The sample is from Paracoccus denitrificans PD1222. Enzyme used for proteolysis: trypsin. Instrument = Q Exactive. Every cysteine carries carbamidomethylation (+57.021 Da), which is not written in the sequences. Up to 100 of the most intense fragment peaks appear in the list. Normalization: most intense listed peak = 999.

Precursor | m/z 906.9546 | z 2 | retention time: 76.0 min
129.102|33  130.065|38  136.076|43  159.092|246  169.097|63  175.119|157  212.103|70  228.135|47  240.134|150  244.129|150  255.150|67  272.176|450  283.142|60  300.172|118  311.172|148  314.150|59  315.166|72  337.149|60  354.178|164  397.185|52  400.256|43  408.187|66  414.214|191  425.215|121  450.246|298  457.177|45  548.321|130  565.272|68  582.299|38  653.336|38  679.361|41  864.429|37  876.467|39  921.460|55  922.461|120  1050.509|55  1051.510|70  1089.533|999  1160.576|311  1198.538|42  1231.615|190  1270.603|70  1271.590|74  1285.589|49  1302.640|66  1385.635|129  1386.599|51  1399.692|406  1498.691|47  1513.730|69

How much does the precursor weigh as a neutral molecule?
Multiplying (m/z − 1.00728) by 2 gives a neutral mass of 1811.895 Da.

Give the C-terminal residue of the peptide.
R = arginine.

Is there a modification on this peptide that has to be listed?
No modifications to list.

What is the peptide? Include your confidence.
  WINPAAAPGAEAVDFQR [very high, 99%]

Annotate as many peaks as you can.
- 159.092: imm(W)
- 169.097: int. PA
- 175.119: y1
- 212.103: int. NP
- 228.135: int. IN
- 240.134: int. PAA
- 272.176: a2
- 283.142: int. NPA
- 300.172: b2
- 311.172: int. PAAA
- 354.178: int. NPAA
- 397.185: b3-NH3
- 414.214: b3
- 450.246: y3
- 565.272: y4
- 582.299: b5
- 653.336: b6
- 864.429: y7
- 1089.533: y10
- 1160.576: y11
- 1231.615: y12
- 1302.640: y13
- 1399.692: y14
- 1513.730: y15

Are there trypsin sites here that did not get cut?
The peptide contains none.

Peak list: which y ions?
y1, y3, y4, y7, y10, y11, y12, y13, y14 and y15.

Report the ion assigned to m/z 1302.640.
m/z 1302.640 = y13; the last 13 residues (AAAPGAEAVDFQR), charge 1+.